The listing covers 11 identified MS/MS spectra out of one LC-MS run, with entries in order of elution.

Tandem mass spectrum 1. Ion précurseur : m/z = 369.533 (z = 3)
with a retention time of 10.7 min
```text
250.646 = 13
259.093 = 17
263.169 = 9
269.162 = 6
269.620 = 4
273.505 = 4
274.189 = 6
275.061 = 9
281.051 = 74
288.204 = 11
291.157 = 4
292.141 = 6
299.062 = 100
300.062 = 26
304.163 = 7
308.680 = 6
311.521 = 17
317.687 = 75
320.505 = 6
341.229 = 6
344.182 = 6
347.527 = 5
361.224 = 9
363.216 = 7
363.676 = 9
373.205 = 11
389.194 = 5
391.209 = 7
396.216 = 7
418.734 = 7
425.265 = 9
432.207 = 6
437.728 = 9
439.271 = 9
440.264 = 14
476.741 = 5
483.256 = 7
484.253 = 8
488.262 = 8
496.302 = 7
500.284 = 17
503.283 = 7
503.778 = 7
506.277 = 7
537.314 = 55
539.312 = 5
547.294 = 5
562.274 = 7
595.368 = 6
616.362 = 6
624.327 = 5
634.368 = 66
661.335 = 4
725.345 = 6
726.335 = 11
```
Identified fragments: 317.687 y(6)++, 634.368 y(6), 537.314 y(5), 440.264 y(4), 373.205 y(7)-H2O++, 437.728 y(8)-H2O++, 488.262 internal PPGHV, 391.209 internal PGHV, 269.162 y(5)++, 292.141 internal PGH, 344.182 b(3), 389.194 internal PPGH
Peptide matches:
1. TLEEPPGHVK: 0.90

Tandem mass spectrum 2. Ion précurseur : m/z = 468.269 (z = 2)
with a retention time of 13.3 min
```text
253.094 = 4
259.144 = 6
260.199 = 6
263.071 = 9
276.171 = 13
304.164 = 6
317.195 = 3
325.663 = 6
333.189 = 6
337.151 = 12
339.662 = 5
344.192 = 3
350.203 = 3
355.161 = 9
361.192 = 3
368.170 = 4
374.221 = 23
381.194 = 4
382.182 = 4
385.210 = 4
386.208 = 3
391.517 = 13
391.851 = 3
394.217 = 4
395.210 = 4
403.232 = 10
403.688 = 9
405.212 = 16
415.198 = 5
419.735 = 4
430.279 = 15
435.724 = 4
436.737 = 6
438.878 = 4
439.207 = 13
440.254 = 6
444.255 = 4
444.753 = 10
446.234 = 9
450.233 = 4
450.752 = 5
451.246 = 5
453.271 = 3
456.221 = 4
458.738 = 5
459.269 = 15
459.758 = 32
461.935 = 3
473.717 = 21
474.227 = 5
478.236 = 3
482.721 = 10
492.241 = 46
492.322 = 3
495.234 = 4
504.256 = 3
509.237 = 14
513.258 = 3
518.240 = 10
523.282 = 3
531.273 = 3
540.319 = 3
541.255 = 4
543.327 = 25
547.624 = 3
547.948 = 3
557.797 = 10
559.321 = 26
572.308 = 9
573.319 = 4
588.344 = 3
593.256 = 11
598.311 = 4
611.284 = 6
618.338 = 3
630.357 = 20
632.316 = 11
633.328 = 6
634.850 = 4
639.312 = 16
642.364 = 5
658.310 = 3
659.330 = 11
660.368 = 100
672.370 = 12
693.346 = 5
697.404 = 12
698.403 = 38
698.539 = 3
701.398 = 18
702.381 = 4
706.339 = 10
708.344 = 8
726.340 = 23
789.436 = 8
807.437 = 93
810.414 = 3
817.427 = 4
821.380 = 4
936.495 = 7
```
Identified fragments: 660.368 y(6), 807.437 y(7), 459.758 p-NH3++, 559.321 y(5), 430.279 y(4), 459.269 p-H2O++, 276.171 b(2), 259.144 b(2)-NH3, 642.364 y(6)-H2O, 385.210 internal EAAL
Peptide matches:
1. KFTEAALR: 0.95
Likely also present: SKQTLHDKPISFSTER, charge 4, m/z 469.25; its peaks: 304.164 y(2), 344.192 b(3), 405.212 y(3), 492.241 y(4), 639.312 y(5), 726.340 y(6), 810.414 b(7)

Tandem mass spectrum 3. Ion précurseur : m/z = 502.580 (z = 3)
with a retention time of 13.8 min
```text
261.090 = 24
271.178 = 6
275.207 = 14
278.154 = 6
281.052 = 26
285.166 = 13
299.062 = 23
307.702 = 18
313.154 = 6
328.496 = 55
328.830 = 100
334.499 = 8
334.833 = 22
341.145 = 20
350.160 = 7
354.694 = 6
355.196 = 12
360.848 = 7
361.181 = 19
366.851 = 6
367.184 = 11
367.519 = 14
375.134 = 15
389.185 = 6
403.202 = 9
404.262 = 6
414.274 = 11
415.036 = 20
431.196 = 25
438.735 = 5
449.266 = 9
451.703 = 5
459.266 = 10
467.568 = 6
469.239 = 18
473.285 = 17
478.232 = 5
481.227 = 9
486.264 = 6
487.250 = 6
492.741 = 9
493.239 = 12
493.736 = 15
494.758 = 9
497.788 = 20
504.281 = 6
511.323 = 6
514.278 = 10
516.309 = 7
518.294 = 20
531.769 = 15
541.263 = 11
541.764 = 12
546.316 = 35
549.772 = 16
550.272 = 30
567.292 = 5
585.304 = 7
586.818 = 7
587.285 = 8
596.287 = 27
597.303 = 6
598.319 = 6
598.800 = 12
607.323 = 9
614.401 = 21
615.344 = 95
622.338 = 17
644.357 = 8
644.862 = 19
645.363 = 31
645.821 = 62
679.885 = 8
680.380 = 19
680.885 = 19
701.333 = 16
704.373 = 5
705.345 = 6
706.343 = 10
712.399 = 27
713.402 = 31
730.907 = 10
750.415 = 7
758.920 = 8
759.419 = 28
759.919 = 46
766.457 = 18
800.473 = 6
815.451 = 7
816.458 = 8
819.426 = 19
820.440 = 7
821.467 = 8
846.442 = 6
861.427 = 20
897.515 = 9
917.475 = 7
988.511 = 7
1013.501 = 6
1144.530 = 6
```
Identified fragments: 645.821 y(11)++, 596.287 y(10)++, 701.333 y(12)-NH3++, 531.769 y(9)++, 587.285 y(10)-H2O++, 278.154 y(2), 438.735 y(7)++
Peptide matches:
1. SQVEGEEREALMK: 0.90
Likely also present: MENLGTAGARPPPPPGGEKK, charge 4, m/z 501.76; its peaks: 261.090 b(2), 275.207 y(2), 375.134 b(3), 518.294 y(5), 615.344 y(6), 712.399 y(7)

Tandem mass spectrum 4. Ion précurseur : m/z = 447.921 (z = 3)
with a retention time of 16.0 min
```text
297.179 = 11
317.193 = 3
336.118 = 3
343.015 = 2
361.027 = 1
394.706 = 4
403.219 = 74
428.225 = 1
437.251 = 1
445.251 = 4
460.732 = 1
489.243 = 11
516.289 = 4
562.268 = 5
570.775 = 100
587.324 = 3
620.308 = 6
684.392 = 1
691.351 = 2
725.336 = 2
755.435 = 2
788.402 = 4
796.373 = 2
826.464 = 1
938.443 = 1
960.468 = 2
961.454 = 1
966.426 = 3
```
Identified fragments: 516.289 y(5), 445.251 y(4), 317.193 y(3), 587.324 y(6), 755.435 b(7), 684.392 b(6), 826.464 b(8), 428.225 y(4)-NH3
Peptide matches:
1. LKLEEAAAAQAAR: 0.90

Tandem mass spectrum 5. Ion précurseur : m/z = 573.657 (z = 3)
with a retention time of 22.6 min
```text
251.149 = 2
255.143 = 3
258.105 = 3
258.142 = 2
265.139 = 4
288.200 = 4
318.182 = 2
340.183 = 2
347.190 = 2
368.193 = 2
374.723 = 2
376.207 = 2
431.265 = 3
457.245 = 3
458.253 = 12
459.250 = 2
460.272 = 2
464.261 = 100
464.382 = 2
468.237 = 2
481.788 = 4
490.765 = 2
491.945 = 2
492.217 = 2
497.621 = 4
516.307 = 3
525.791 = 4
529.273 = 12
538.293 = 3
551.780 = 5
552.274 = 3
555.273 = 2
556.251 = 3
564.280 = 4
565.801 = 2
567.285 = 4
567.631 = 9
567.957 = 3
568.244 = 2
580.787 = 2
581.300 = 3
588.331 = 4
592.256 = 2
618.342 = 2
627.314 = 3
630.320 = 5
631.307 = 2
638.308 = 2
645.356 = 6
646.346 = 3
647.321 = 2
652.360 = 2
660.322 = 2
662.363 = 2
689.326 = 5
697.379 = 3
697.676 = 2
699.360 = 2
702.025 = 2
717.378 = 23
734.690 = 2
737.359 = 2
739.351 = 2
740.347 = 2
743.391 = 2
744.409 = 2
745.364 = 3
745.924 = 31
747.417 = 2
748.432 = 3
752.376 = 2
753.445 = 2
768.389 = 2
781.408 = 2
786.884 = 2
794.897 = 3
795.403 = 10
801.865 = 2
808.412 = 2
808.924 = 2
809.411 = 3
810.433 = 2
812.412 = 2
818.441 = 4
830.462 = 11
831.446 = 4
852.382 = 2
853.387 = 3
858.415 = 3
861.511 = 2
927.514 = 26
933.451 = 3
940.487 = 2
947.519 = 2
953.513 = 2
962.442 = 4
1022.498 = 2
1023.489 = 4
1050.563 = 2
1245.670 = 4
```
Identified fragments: 745.924 y(14)++, 529.273 y(5), 630.320 y(6), 265.139 y(5)++, 497.621 y(14)+++
Peptide matches:
1. VEPANRVPLLTPADAR: 0.90
Likely also present: GYPIEQLAEK, charge 2, m/z 574.30; its peaks: 347.190 y(3), 460.272 y(4), 588.331 y(5), 717.378 y(6), 830.462 y(7), 927.514 y(8)

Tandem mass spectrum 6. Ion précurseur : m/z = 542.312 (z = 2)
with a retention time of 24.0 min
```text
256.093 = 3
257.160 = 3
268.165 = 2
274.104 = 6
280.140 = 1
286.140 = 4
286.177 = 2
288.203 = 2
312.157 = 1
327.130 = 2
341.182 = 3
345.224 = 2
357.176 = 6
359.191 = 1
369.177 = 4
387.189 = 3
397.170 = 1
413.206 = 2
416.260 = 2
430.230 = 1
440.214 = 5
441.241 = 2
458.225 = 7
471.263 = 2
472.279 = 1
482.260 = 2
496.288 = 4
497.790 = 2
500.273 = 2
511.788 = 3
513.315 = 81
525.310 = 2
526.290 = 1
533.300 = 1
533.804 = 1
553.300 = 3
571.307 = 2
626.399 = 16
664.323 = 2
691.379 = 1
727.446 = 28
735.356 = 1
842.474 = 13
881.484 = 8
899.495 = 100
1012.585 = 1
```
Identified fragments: 899.495 y(9), 513.315 y(5), 727.446 y(7), 626.399 y(6), 842.474 y(8), 881.484 y(9)-H2O, 458.225 b(5), 274.104 internal GDT, 357.176 b(4), 440.214 b(5)-H2O, 286.140 internal LGD, 496.288 y(5)-NH3, 553.300 b(6)-H2O, 257.160 y(5)++, 387.189 internal LGDT, 256.093 internal GDT-H2O, 571.307 b(6), 345.224 y(3), 497.790 y(10)-H2O++, 416.260 y(4), 288.203 y(2), 430.230 a(5), 533.804 p-NH3++, 1012.585 y(10)
Peptide matches:
1. ALGDTLPAGLR: 0.99

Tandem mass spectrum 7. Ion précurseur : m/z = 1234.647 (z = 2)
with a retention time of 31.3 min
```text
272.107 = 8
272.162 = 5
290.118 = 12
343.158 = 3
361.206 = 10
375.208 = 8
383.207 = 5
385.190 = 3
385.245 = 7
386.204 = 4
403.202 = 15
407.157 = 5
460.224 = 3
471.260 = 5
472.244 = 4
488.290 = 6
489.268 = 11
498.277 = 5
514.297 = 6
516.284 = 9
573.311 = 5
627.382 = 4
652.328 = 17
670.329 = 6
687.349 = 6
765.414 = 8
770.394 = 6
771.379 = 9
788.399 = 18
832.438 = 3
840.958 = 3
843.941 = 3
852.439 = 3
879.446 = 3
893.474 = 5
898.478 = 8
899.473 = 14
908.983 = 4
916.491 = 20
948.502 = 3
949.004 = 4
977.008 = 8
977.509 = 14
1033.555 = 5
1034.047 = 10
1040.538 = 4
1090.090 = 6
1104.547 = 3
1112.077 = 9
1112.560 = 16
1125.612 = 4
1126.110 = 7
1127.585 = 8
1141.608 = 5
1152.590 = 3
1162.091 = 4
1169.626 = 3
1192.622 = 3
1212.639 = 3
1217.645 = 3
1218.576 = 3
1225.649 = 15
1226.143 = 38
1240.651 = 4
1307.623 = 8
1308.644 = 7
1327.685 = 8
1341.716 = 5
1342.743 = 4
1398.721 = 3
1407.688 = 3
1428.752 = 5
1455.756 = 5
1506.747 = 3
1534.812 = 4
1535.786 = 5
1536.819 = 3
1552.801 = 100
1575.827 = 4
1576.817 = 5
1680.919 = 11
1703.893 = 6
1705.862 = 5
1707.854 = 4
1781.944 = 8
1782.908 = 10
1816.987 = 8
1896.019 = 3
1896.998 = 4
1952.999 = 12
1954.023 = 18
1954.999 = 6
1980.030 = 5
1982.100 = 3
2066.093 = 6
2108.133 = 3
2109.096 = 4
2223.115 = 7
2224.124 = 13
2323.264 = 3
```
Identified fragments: 1552.801 y(14), 1226.143 p-NH3++, 916.491 b(9), 788.399 b(8), 652.328 y(5), 403.202 b(4), 1225.649 p-H2O++, 899.473 b(9)-NH3, 977.509 y(18)++ iso1, 2224.124 b(21) iso1, 290.118 b(3), 1952.999 y(18), 489.268 y(4), 1680.919 y(15), 361.206 y(3), 771.379 b(8)-NH3, 516.284 b(5), 1112.077 b(21)++, 375.208 a(4), 1327.685 y(11), 272.107 b(3)-H2O, 898.478 b(9)-H2O, 1816.987 b(18), 1781.944 y(16), 977.008 y(18)++, 765.414 y(6), 1127.585 y(9), 385.245 internal SALL, 1126.110 y(21)++ iso1, 2223.115 b(21), 488.290 a(5), 1090.090 y(20)++, 1703.893 b(17), 2066.093 y(19), 687.349 b(7), 670.329 b(7)-NH3, 770.394 b(8)-H2O, 1141.608 b(12), 1033.555 y(19)++, 498.277 b(5)-H2O, 1341.716 b(14), 1428.752 b(15), 471.260 y(4)-H2O, 893.474 y(7), 1535.786 y(14)-NH3, 1576.817 b(16) iso1, 1455.756 y(13), 573.311 b(6), 1980.030 b(19), 272.162 internal SAL, 407.157 internal YQD, 949.004 y(17)++ iso1, 386.204 internal LGNT, 1125.612 y(21)++, 1534.812 y(14)-H2O, 908.983 b(18)++, 1240.651 y(10), 472.244 y(4)-NH3, 1040.538 y(8), 1575.827 b(16), 832.438 y(15)-NH3++, 852.439 b(17)++, 1152.590 b(22)-H2O++, 1896.019 y(17), 385.190 b(4)-H2O, 948.502 y(17)++, 840.958 y(15)++, 1398.721 y(12), 843.941 b(17)-NH3++
Peptide matches:
1. MSALLGNTKPGASLSFQLYQDVK: 0.99

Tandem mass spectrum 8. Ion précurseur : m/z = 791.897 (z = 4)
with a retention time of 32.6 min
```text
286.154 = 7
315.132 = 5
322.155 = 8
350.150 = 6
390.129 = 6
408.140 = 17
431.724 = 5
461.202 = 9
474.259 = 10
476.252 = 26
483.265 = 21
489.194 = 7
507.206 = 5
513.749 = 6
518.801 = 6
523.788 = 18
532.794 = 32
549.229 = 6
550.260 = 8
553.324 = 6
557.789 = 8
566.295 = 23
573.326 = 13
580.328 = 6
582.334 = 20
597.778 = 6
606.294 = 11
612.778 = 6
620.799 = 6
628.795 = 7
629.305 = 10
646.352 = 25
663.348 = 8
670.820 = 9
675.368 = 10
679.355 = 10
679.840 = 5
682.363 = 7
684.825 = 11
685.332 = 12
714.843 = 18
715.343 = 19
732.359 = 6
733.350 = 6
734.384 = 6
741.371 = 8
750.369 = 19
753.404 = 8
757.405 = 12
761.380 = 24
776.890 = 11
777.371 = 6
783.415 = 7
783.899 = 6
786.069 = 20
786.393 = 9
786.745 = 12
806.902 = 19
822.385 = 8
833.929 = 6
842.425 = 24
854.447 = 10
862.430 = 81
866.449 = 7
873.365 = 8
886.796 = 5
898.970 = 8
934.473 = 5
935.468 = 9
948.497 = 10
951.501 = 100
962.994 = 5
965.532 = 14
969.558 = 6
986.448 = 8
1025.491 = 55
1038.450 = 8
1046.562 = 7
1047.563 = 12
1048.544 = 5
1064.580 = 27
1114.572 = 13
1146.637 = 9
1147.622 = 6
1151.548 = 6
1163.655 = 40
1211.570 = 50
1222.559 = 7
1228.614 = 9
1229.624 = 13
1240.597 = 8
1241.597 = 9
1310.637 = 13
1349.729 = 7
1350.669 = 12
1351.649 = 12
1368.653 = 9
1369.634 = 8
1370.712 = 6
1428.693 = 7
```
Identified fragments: 951.501 y(8), 1211.570 y(10)-NH3, 476.252 y(8)++, 842.425 y(15)++, 750.369 y(13)++, 715.343 y(12)++ iso1, 806.902 y(14)++, 714.843 y(12)++, 408.140 b(3), 1229.624 y(10) iso1, 1114.572 y(9), 685.332 b(12)++ iso1, 606.294 y(10)-NH3++, 776.890 b(14)++, 684.825 b(12)++, 854.447 y(7), 1228.614 y(10), 1368.653 b(12), 1241.597 b(11) iso1, 670.820 y(11)-NH3++, 550.260 internal PSHVE, 753.404 y(6), 663.348 internal PSHVEL, 1240.597 b(11), 557.789 y(9)++, 1038.450 b(9)-H2O, 898.970 y(16)++, 741.371 b(13)++, 322.155 internal PSH, 489.194 b(4)-H2O, 1222.559 b(11)-H2O, 1046.562 y(19)-NH3++, 1428.693 y(12), 682.363 y(5), 1151.548 b(10)-H2O, 620.799 b(11)++, 732.359 b(13)-H2O++, 1370.712 y(25)-NH3++, 553.324 y(4), 833.929 y(15)-NH3++, 390.129 b(3)-H2O, 507.206 b(4), 886.796 y(24)+++, 962.994 y(17)++, 934.473 y(8)-NH3, 315.132 internal AEN
Peptide matches:
1. EDYVPSHVELAQLALAAENYPTAEQHLR: 0.99
Likely also present: QAQLRPGDVVVWYTDGLTEAR, charge 3, m/z 792.08; its peaks: 646.352 y(6), 761.380 y(7), 862.430 y(8), 866.449 b(8), 1025.491 y(9), 1163.655 b(11), 1310.637 y(11), 1349.729 b(12)

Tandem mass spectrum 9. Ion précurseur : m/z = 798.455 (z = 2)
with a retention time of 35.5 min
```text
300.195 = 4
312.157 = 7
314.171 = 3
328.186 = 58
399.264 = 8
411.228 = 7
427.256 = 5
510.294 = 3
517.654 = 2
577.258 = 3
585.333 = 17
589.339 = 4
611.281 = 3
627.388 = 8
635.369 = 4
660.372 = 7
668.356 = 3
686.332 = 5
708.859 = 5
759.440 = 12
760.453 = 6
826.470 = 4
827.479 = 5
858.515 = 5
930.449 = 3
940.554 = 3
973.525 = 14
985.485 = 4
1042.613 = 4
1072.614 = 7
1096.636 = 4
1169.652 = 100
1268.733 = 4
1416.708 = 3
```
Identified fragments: 1169.652 y(11), 328.186 b(3), 585.333 y(11)++, 973.525 y(9), 759.440 y(7), 399.264 a(4), 411.228 internal DVVP, 660.372 y(6), 312.157 internal PVD, 1072.614 y(10), 858.515 y(8), 427.256 b(4), 589.339 y(5), 300.195 a(3), 1268.733 y(12), 510.294 internal PVDVV, 314.171 internal DVV
Peptide matches:
1. LDVVPVDVVASEVVR: 0.99

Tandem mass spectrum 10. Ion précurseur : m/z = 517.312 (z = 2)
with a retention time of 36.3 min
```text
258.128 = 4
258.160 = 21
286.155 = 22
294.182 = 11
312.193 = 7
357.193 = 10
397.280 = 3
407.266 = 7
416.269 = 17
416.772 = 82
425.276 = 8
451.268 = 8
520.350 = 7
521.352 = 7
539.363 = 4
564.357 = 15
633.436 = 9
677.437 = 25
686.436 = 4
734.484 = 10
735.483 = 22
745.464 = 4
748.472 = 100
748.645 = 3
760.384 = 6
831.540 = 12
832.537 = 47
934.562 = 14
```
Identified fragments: 748.472 y(6), 677.437 y(5), 286.155 b(2), 258.160 a(2), 564.357 y(4), 934.562 y(7), 357.193 b(3), 451.268 y(3)
Peptide matches:
1. VWALLYLR: 0.99
Likely also present: SIPTLLLFK, charge 2, m/z 516.33; its peaks: 294.182 y(2), 407.266 y(3), 520.350 y(4), 633.436 y(5), 734.484 y(6), 831.540 y(7)

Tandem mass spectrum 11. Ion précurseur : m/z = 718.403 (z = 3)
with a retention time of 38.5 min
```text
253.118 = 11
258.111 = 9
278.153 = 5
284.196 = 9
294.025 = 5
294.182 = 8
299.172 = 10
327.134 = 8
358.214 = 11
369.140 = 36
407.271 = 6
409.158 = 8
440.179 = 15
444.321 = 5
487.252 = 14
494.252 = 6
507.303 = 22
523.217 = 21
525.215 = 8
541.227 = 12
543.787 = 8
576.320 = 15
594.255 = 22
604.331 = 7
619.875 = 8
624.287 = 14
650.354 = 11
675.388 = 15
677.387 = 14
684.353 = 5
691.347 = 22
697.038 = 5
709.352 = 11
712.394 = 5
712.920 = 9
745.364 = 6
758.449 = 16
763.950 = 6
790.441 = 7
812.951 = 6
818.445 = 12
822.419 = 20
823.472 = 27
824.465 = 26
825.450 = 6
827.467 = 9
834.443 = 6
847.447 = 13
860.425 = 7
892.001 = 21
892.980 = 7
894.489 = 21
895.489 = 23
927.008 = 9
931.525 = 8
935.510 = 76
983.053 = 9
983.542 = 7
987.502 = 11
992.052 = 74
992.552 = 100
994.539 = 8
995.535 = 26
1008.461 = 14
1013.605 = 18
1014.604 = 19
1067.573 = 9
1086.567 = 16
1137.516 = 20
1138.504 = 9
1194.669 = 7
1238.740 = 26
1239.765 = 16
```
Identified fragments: 992.552 y(17)++ iso1, 935.510 y(16)++, 992.052 y(17)++, 995.535 b(18)-NH3++, 1238.740 y(11), 507.303 y(9)++, 892.001 y(15)++, 1014.604 y(9) iso1, 1013.605 y(9), 358.214 internal PIF, 712.920 y(12)++, 827.467 y(14)++, 284.196 b(3), 983.053 y(17)-H2O++, 927.008 y(16)-NH3++, 619.875 y(11)++, 983.542 y(17)-NH3++, 444.321 y(4), 712.394 p-H2O+++
Peptide matches:
1. AVLSEQTWPKPPIFDLIAK: 0.90

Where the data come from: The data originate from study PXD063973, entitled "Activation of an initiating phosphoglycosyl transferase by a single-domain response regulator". The sample material stems from Myxococcus xanthus DK 1622. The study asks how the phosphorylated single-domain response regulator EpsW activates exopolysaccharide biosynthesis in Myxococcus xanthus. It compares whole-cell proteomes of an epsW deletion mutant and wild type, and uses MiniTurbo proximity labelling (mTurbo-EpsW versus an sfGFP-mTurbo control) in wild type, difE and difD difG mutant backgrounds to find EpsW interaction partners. Conditions of this sample: strain: DK1622 background; material: cells. Digestion: trypsin. The instrument in this experiment was Orbitrap Exploris 480; ions were fragmented by HCD.